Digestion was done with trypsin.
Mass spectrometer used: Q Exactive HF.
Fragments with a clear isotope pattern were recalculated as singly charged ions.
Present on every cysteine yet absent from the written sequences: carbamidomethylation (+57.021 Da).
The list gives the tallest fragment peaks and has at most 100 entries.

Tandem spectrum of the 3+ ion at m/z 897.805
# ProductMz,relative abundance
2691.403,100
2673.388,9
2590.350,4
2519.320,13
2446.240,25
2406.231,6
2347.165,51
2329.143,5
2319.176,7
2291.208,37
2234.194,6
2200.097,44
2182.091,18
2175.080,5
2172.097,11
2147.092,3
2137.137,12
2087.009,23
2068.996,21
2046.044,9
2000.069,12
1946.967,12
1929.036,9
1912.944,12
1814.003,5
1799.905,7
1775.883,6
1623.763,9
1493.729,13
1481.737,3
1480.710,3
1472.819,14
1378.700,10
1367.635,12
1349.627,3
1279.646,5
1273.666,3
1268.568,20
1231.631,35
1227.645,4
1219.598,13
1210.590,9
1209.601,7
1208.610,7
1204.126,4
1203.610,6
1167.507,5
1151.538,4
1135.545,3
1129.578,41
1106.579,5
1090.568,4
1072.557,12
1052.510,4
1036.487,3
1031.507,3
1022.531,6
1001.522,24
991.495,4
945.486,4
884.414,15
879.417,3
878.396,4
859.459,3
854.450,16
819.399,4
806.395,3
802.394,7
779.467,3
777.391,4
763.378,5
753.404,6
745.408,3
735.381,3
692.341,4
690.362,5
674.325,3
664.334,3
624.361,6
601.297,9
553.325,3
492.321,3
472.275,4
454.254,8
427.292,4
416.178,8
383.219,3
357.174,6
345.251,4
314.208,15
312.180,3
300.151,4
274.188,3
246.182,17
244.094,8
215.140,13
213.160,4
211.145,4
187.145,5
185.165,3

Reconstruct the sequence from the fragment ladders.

The precursor sits at m/z 897.805 with charge 3+, so the neutral mass is 2690.393 Da.

y ladder (C-terminus first), start = water + proton (19.018):
y2 246.182: +227.164 = a gap that fits K + V (order open)
y3 345.251: +99.069 = V
y4 492.321: +147.070 = F
y ion 779.467: +287.146 = a gap that fits M + R, or T + W (order open)
y ion 1106.579: +327.112 = residues not identified by this step
y ion 1472.819: +366.240 = residues not identified by this step
y ion 1814.003: +341.184 = residues not identified by this step
y ion 1929.036: +115.033 = D
y ion 2000.069: +71.033 = A
y ion 2137.137: +137.068 = H
y ion 2234.194: +97.057 = P
y ion 2291.208: +57.014 = G
y ion 2406.231: +115.023 = D
y ion 2519.320: +113.089 = L/I
y ion 2590.350: +71.030 = A
Remaining mass between the last y ion and MH+: 101.05 = T

b ladder from the N-terminus, baseline proton = 1.007:
b ion 692.341: +691.334 = residues not identified by this step
b ion 763.378: +71.037 = A
b ion 878.396: +115.018 = D
b ion 991.495: +113.099 = L/I
b ion 1090.568: +99.073 = V
b ion 1219.598: +129.030 = E
b ion 1912.944: +693.346 = residues not identified by this step
b ion 2087.009: +174.065 = tentatively S + S
b ion 2200.097: +113.088 = L/I
b ion 2347.165: +147.068 = F
b ion 2446.240: +99.075 = V
Beyond the last b ion, up to the whole peptide (MH+, less water): 227.15 = a gap that fits A + R, or K + V (order open)

Combined: TALDGPHADLVE[366.240 Da][327.112 Da][174.065 Da]LFV[227.164 Da]. These steps give only the mass of each gap. Read L as L or I.

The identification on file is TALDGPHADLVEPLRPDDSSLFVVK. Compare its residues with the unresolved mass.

Gap 366.240 -> PLR (366.238)
Gap 327.112 -> PDD (327.107)
Gap 174.065 -> SS (174.064)
Gap 227.164 -> VK (227.163)
Calculated mass 2690.392 Da; observed 2690.393 Da.

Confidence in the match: 0.99
Peak assignments:
y2	246.182
y3	345.251
y4	492.321
y7	779.467
y10	1106.579
y13	1472.819
y16	1814.003
y17	1929.036
y18	2000.069
y19	2137.137
y20	2234.194
y21	2291.208
y22	2406.231
y22^2	1203.610
y23	2519.320
y24	2590.350
b7	692.341
b8	763.378
b9	878.396
b10	991.495
b11	1090.568
b12	1219.598
b18	1912.944
b20	2087.009
b21	2200.097
b22	2347.165
b23	2446.240
b7-18	674.325
b11-18	1072.557
b12-18^2	601.297
b20-18	2068.996
b21-18	2182.091
b22-18	2329.143
a8	735.381
a21	2172.097
a22	2319.176
precursor	2691.403
internal-LV-28	185.165
internal-PL	211.145
internal-LV	213.160